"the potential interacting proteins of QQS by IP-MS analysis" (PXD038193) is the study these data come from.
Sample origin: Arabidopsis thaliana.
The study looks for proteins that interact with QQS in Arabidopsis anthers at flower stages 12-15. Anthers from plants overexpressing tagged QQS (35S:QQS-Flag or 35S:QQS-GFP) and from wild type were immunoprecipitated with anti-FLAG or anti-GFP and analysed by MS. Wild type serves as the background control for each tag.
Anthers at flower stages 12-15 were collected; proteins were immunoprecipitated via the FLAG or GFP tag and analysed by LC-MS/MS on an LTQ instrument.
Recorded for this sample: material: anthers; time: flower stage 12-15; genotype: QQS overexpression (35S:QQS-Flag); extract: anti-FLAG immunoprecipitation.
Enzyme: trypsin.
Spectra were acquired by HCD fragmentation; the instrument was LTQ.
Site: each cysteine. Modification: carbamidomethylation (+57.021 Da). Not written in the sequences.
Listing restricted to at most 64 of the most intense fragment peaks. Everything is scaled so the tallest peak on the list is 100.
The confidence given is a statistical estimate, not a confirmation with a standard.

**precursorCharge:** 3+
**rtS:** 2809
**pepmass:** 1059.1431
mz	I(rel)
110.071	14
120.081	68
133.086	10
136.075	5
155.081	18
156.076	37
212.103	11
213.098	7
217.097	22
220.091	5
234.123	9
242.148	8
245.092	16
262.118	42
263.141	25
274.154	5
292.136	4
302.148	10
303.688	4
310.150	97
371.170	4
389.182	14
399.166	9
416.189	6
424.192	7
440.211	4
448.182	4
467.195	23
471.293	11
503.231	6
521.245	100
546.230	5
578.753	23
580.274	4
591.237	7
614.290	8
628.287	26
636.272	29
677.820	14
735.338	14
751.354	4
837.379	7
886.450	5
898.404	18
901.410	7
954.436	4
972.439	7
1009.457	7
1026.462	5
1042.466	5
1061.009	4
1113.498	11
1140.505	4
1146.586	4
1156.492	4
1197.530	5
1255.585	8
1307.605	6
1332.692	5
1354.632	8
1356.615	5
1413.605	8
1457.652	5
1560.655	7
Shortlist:
#1 FNPGFSSDLNSHNVVFGDQSQYVDPNPGH, firm
Elemental formula: C140H195N39O47
Theoretical neutral mass: 3174.4068 Da
Backbone bonds with an ion: 14 of 28
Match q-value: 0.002
Peptide ends: one end was not made by the enzyme
Residues whose order the peaks leave open: F1-N2, P3-G4, F5-V15, G17-Q19
What each peak is:
110.071: imm(H)
120.081: imm(F)
136.075: imm(Y)
155.081: int(PG)
156.076: y(1)
212.103: int(NP)
213.098: y(2)
234.123: a(2)
245.092: b(2)-NH3
262.118: b(2)
263.141: int(YV)
302.148: int(PGF)
310.150: y(3)
389.182: int(PGFS)
399.166: b(4)-NH3
416.189: b(4)
424.192: y(4)
448.182: int(FGDQ)
521.245: y(5)
546.230: b(5)-NH3
591.237: int(PGFSSD)
636.272: y(6)
735.338: y(7)
898.404: y(8)
901.410: b(17)-H2O++
1026.462: y(9)
1113.498: y(10)
1413.605: y(13)
1457.652: y(27)++
1560.655: y(14)